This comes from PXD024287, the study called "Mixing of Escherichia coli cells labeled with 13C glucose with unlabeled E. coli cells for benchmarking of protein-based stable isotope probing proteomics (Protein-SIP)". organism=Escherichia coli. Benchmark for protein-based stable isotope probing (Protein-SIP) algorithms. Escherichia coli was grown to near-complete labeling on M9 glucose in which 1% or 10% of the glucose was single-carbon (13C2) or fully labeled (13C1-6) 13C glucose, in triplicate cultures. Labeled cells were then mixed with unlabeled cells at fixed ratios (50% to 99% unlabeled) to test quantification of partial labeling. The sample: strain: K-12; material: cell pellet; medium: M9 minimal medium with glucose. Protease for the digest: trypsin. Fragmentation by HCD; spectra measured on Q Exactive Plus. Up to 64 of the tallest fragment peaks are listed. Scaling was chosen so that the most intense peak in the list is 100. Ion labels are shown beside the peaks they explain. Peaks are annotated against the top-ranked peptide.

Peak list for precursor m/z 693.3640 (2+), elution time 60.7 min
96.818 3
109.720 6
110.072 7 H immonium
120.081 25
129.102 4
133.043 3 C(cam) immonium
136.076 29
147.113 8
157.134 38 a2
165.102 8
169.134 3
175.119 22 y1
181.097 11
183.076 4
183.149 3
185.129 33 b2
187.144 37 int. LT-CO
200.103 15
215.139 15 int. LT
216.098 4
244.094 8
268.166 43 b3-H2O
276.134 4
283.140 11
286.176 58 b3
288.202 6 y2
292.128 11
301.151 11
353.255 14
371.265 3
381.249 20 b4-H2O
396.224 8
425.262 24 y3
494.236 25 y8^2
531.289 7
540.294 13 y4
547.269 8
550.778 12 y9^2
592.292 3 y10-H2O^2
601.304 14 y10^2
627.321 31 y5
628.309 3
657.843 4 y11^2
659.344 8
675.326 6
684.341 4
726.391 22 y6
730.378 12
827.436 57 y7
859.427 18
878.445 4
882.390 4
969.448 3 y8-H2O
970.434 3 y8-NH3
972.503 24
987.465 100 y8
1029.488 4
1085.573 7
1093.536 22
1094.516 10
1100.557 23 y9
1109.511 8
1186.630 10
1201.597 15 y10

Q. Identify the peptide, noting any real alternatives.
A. ALTIC(cam)TVSDHIR
Probability correct: 99%
Likely co-fragmented peptide: AQTILEAQGEVAR (2+, m/z 693.37): 200.103: b2, 301.151: b3, 531.289: y5, 659.344: y6, 859.427: y8